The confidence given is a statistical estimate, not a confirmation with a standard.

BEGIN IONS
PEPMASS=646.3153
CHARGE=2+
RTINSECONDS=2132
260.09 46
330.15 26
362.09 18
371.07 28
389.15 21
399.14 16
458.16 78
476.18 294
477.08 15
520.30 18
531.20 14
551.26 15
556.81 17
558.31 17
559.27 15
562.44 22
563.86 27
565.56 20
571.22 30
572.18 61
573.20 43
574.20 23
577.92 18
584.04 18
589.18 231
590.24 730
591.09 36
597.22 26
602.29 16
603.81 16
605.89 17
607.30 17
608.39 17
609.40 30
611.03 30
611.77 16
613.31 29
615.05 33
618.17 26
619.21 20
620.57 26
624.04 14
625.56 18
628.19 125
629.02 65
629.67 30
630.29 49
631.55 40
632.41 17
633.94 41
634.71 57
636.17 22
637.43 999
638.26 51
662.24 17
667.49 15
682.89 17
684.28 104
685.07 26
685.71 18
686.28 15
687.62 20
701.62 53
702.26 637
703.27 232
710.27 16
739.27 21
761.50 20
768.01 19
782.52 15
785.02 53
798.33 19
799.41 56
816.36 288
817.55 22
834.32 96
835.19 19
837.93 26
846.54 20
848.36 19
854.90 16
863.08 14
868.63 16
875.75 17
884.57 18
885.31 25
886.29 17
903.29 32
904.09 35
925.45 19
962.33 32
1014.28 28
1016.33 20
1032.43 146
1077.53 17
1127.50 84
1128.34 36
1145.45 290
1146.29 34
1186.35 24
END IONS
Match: TIDQMLNSELQ
Reliability: secure
Lower-ranked matches: none found
Mods: none | Formula: C53H90N14O21S | Monoisotopic mass: 1290.6126 Da | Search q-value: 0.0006 | From protein: Apolipoprotein B-100 (APOB, P04114) | Observed mass: 1290.616 Da
Ions assigned:
m/z 260.09: y2
m/z 330.15: b3
m/z 371.07: y3-18
m/z 389.15: y3
m/z 476.18: y4
m/z 477.08: y4 M+1
m/z 571.22: b5-18
m/z 589.18: b5
m/z 590.24: y5
m/z 591.09: y5 M+1
m/z 637.43: precursor-18^2
m/z 684.28: b6-18
m/z 702.26: b6
m/z 703.27: y6
m/z 816.36: b7
m/z 817.55: b7 M+1
m/z 834.32: y7
m/z 835.19: y7 M+1
m/z 885.31: b8-18
m/z 903.29: b8
m/z 962.33: y8
m/z 1032.43: b9
m/z 1127.50: b10-18
m/z 1128.34: b10-18 M+1
m/z 1145.45: b10
m/z 1146.29: b10 M+1

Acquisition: Taxonomy: Homo sapiens. Recorded for this sample: material: blood serum; extract: polymeric IgA1 fraction. The peptides come from proteins digested with trypsin. Note that the instrument was LTQ Orbitrap Velos. Fragment tolerance: 0.5 m/z.